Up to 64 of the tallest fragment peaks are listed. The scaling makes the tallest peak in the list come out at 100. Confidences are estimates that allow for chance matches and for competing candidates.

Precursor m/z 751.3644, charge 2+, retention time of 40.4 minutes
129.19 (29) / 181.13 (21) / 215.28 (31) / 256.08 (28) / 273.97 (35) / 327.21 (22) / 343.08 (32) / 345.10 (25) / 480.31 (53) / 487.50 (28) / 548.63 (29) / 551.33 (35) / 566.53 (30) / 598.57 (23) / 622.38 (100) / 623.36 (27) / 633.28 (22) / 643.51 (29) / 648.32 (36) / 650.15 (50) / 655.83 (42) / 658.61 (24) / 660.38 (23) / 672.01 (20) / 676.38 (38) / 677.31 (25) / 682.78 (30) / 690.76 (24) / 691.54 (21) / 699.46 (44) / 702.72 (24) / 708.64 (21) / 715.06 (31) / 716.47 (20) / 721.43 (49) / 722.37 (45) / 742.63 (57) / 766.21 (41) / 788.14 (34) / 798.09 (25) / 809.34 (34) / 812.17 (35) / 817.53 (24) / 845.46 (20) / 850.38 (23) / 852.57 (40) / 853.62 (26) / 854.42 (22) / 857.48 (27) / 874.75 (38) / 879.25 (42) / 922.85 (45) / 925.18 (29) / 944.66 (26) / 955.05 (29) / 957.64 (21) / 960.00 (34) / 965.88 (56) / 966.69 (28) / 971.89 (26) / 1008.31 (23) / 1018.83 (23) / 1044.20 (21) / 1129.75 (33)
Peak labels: 256.08 -> b3-H2O, 273.97 -> b3, 343.08 -> y3, 345.10 -> a4, 480.31 -> y4, 551.33 -> y5, 622.38 -> y6, 623.36 -> y6 13C, 633.28 -> b6-NH3, 643.51 -> y12++, 650.15 -> b6, 721.43 -> y7, 742.63 -> precursor-H2O++, 852.57 -> y8, 853.62 -> y8 13C, 1129.75 -> y10
Proposed peptides: {"DTGVNYMVAAHRPA": "99%"}
PTMs: none
Formula: C64H100N20O20S
Calculated monoisotopic mass: 1500.7143 Da
Mass error: -0.1 ppm
Explained intensity: 31%
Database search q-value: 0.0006
Protein match: Ubiquinone biosynthesis O-methyltransferase (ubiG, A0AAX3WH68)
Observed mass: 1500.714 Da
Stretches of unproven order: D1-T2, N5-Y6, R12-A14

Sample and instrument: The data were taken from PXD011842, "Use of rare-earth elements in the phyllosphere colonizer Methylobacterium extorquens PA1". The sample under study is from Methylorubrum extorquens PA1. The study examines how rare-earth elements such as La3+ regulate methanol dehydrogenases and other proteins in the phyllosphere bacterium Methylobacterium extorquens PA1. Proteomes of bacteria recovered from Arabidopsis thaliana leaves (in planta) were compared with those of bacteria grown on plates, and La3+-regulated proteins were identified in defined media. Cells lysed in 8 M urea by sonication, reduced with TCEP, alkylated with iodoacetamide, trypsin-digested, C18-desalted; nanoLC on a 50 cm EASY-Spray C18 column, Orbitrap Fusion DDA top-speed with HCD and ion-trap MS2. Recorded for this sample: strain: PA1; material: bacterial cells; setting: in planta (Arabidopsis thaliana phyllosphere). The protease here was trypsin. Fragmentation: HCD; instrument: Orbitrap Fusion. Fragment m/z values are accurate only to about 0.5.